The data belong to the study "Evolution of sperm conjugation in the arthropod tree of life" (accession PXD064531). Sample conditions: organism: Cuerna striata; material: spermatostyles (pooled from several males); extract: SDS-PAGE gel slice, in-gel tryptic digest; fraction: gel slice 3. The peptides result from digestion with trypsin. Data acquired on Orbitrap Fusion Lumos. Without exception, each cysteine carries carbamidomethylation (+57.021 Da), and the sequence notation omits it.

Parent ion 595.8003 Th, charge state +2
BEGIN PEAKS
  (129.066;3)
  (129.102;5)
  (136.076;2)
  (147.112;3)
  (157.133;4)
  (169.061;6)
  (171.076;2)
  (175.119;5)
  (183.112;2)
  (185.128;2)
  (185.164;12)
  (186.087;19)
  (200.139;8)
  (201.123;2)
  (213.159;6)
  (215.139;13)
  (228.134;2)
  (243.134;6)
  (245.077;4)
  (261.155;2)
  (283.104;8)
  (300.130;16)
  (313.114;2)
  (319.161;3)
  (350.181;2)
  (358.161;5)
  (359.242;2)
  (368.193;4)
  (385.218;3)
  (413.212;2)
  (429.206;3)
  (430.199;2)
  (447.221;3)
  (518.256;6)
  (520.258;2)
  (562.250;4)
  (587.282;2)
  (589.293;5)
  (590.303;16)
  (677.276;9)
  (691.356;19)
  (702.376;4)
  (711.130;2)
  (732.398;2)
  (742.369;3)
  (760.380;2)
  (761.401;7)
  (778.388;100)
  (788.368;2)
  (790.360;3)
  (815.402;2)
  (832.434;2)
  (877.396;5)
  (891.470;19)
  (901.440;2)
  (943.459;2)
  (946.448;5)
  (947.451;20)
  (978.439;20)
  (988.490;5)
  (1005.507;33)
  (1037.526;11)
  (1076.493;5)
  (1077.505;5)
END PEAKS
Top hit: GQNISTACALR
P(correct): 99%
Close rivals: none in contention
Molecular formula: C47H83N17O17S
Calculated monoisotopic mass: 1189.5874 Da
Explained intensity: 57%
Bond coverage: 7 of 10
Measured neutral mass: 1189.586 Da
Peak labels:
157.133,internal AL-CO
169.061,b2-NH3
175.119,y1
183.112,internal IS-H2O
185.128,internal AL
186.087,b2
200.139,internal NI-CO
201.123,internal IS
228.134,internal NI
283.104,b3-NH3
300.130,b3
359.242,y3
385.218,a4
413.212,b4
587.282,prec-NH3++
590.303,y5
691.356,y6
760.380,y7-H2O
778.388,y7
891.470,y8
988.490,y9-NH3
1005.507,y9